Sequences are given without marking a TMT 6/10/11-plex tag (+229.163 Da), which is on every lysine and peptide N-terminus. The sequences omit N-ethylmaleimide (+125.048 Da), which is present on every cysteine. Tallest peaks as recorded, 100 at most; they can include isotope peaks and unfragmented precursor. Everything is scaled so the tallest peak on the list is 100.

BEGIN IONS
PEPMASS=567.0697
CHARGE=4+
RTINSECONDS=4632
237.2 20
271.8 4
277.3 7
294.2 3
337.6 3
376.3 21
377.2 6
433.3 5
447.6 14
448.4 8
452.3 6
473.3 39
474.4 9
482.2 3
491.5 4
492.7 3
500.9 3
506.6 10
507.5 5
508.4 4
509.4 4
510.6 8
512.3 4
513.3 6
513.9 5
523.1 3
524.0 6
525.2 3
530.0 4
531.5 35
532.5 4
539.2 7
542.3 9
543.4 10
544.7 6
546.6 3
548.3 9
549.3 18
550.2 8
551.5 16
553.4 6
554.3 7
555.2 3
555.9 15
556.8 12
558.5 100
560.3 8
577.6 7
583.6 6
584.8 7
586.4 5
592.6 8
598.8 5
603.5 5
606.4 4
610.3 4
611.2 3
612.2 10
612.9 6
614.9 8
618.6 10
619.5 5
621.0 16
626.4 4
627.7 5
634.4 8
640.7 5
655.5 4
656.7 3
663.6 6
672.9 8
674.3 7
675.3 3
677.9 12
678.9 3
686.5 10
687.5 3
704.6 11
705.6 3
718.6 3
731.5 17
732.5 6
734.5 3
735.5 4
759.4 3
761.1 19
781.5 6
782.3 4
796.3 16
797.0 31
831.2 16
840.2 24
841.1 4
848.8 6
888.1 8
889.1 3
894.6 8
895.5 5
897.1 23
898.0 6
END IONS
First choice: ALFGLYMSASHIASNPK
Estimated probability: 99%
Alternative assignments: nothing close
Formula: C98[13C]8H167N23[15N]2O27S; Calculated monoisotopic mass: 2264.2393 Da; Matched intensity: 32%; Bonds covered: 10 of 16; Source protein: ER membrane protein complex subunit 2 (Emc2, Q9CRD2); Protein positions: 228-244
Peak annotations:
376.3  y1
473.3  y2
237.2  y2(2+)
542.3  y8(2+)
621.0  y10(2+)
686.5  y11(2+)
731.5  b5
894.6  b6
592.6  b9(2+)
704.6  b11(2+)
761.1  b12(2+)
796.3  b13(2+)
840.2  b14(2+)
897.1  b15(2+)
543.4  b3-H2O
831.2  b14-H2O(2+)
377.2  y1 13C
474.4  y2 13C
732.5  b5 13C
895.5  b6 13C

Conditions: The sample derives from Mus musculus. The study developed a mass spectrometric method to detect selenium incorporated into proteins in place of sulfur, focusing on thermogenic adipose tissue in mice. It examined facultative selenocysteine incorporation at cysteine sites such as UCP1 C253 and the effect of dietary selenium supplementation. Digestion: trypsin. Run on LTQ Orbitrap Velos, fragmented with CID. Fragment m/z values are accurate only to about 0.5.